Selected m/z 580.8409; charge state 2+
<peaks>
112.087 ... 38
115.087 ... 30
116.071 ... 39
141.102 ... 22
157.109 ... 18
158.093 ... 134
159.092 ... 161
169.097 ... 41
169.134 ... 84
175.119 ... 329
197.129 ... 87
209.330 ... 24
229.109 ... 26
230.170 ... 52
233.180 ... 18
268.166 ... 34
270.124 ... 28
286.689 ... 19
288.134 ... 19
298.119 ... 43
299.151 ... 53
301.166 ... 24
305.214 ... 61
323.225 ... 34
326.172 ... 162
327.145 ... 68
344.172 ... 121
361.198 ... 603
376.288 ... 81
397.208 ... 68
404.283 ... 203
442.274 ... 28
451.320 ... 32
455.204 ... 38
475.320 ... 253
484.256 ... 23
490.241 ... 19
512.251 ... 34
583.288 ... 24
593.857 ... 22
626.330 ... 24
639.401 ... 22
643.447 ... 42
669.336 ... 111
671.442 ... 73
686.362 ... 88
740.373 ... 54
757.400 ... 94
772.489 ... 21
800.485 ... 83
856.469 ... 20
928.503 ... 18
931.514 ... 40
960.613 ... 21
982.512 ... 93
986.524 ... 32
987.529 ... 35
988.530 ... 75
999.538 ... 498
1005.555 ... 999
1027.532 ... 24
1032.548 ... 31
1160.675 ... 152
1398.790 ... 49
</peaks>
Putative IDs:
1. [+304.2071]-VAPVEWR	secure
Modified residues: a TMTpro tag on the N-terminus | Molecular formula: C48[13C]7H86N12[15N]2O13 | Mass error: -0.2 ppm | Share of listed intensity explained: 56% | Bond coverage: 5 of 6 | From protein: Obscurin (OBSCN, Q5VST9) | Residues: 3476-3482 | Species: Homo sapiens | Measured neutral mass: 1159.667 Da | Order not shown by the fragments: P3-V4
Annotation: y2 361.198, y1 175.119, b2 475.320, b1 404.283, internal-PVE 326.172, W immonium 159.092, p 1160.675, y1-NH3 158.093, y2-NH3 344.172, y5-NH3 669.336, y6 757.400, y5 686.362, internal-PV 197.129, internal-PV-CO 169.134, b5 800.485, a1 376.288, b4 671.442, internal-APVE 397.208, cleaved tag 305.214, y6-NH3 740.373, a4 643.447, internal-AP 169.097, R-NH3 immonium 112.087, internal-PVEW 512.251, internal-APV 268.166, internal-AP-CO 141.102, a5 772.489, y3 490.241, y1-H2O 157.109

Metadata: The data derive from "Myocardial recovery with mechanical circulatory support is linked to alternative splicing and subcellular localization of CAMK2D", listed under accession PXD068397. The sample is from Homo sapiens. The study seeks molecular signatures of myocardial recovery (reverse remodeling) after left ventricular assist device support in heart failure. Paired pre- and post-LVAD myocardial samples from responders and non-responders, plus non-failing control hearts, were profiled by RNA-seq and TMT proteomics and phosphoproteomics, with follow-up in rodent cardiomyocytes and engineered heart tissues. The proteins had been digested by trypsin. Instrument | Q Exactive HF-X. Fragment peaks have been charge-reduced to 1+ wherever their charge could be determined.